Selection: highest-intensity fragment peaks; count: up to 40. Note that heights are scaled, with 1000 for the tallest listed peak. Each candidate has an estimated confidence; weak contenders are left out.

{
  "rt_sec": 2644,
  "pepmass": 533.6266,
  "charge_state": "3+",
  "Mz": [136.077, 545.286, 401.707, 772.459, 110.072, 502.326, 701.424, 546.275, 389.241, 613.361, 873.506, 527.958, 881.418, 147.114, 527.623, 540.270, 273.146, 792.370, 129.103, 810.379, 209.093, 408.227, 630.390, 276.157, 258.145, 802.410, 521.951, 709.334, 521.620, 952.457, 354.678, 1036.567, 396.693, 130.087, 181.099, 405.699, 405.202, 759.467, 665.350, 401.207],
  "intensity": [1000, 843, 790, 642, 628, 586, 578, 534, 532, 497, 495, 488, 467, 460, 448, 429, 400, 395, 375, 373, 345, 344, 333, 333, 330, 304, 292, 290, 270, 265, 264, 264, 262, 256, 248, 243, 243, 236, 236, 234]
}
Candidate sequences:
* QPSLHYTAAQLLEK 99%
Mods: none
Elemental formula: C72H115N19O22
Calculated monoisotopic mass: 1597.8464 Da
Bond coverage: 9 of 13
Source protein: Ras GTPase-activating-like protein IQGAP3 (IQGAP3, Q86VI3)
Position in protein: 1532-1545
Precursor neutral mass: 1597.858 Da
Assignments:
immonium H 110.072
y1-H2O 129.103
y1-NH3 130.087
immonium Y 136.077
y1 147.114
b2-NH3 209.093
y2-H2O 258.145
b5-H2O^2 273.146
y2 276.157
b6-H2O^2 354.678
y3 389.241
b7-H2O^2 405.202
b7-NH3^2 405.699
b4-H2O 408.227
y4 502.326
p-H2O^3 527.623
p-H2O^3 isotope 527.958
b10-H2O^2 540.270
b5-H2O 545.286
b5-NH3 546.275
y5-NH3 613.361
y5 630.390
y6 701.424
b6-NH3 709.334
y7 772.459
b7-NH3 810.379
y8 873.506
b8-NH3 881.418
b9-NH3 952.457
y9 1036.567

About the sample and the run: The sample was sourced from Homo sapiens. Digested with trypsin. Fragmented by HCD.